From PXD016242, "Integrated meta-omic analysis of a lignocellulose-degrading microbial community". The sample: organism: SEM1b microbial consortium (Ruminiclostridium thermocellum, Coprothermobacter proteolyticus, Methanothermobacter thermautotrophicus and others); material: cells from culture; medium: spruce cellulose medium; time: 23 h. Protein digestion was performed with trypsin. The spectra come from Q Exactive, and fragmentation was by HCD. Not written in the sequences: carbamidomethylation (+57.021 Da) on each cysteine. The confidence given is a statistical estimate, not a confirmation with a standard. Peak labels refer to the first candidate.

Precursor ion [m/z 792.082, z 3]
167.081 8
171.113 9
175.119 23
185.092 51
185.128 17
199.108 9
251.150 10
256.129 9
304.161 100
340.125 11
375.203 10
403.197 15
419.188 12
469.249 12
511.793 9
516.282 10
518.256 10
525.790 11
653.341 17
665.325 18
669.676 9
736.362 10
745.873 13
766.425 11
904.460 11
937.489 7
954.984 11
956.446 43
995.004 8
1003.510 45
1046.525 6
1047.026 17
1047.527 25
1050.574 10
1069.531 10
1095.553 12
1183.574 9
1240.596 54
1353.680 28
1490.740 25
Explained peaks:
175.12 y1
304.16 y2
419.19 y3
518.26 y4
665.33 y5
736.36 y6
956.45 y8
1069.53 y9
1183.57 y10
1240.60 y11
1353.68 y12
1490.74 y13
745.87 y13(2+)
904.46 y16(2+)
954.98 y17(2+)
1003.51 y18(2+)
1047.03 y19(2+)
1095.55 y20(2+)
185.13 b2
995.00 y18-NH3(2+)
167.08 int. PS-H2O
171.11 int. LG
185.09 int. PS
199.11 int. PT
251.15 int. IH
256.13 int. APS
375.20 int. GAFV
403.20 int. PTGF
516.28 int. PTGFI
653.34 int. PTGFIH
1047.53 y19(2+) M+1
Matches:
- LAPSPTGFIHLGNLYGAFVDER	99%
Modifications: none
Molecular formula: C110H164N28O31
Cleavages seen: 17 of 21
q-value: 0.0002
Protein match: Glutamate--tRNA ligase (gltX, A3DD54)
Location: 40-61
Species: Acetivibrio thermocellus
Precursor neutral mass: 2373.224 Da
Order not fixed by the main ion series: L1-A2, G7-I9, Y15-G16